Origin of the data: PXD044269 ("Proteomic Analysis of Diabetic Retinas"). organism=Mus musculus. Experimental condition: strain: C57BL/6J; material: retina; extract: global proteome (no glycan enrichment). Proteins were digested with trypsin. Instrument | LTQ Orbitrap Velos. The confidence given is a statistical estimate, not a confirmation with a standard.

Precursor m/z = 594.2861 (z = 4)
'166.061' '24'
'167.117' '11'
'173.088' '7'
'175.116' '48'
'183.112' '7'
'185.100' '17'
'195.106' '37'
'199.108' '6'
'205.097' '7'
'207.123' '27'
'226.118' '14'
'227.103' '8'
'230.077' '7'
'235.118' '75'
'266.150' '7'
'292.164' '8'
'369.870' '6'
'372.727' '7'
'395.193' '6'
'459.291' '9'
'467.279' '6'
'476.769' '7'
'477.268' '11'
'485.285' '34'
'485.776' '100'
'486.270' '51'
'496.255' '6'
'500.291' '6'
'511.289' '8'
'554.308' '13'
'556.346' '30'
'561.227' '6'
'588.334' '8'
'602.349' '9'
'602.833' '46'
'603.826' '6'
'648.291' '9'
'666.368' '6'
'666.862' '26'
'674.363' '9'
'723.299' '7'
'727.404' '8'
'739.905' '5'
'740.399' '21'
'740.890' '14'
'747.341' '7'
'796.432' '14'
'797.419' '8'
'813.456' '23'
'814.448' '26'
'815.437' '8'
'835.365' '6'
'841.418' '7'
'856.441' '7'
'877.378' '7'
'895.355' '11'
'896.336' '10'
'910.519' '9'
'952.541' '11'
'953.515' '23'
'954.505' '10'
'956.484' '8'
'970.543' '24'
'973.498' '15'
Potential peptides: {"GDYKDNSDFGAPHPQ(deam)VQSVRR": "70%", "GDYKDNSDFGAPHPQVQ(deam)SVRR": "20%", "another sequence or form": "10%"}
The fragments leave the site open.
From protein: Beta-crystallin B2 (Crybb2, P62696); Protein positions: 169-189; Precursor neutral mass: 2373.115 Da
Peak annotations, taking the likeliest candidate: 485.776 -> y8 2+, 175.116 -> y1, 602.833 -> y10 2+, 666.862 -> y12 2+, 970.543 -> y8, 953.515 -> y8-NH3, 740.399 -> y13 2+, 226.118 -> internal GAP, 554.308 -> y9 2+, 895.355 -> b8, 477.268 -> y8-NH3 2+, 952.541 -> y8-H2O, 372.727 -> y6 2+, 841.418 -> y15 2+, 476.769 -> y8-H2O 2+, 561.227 -> b5-H2O, 500.291 -> y4-NH3, 369.870 -> y9 3+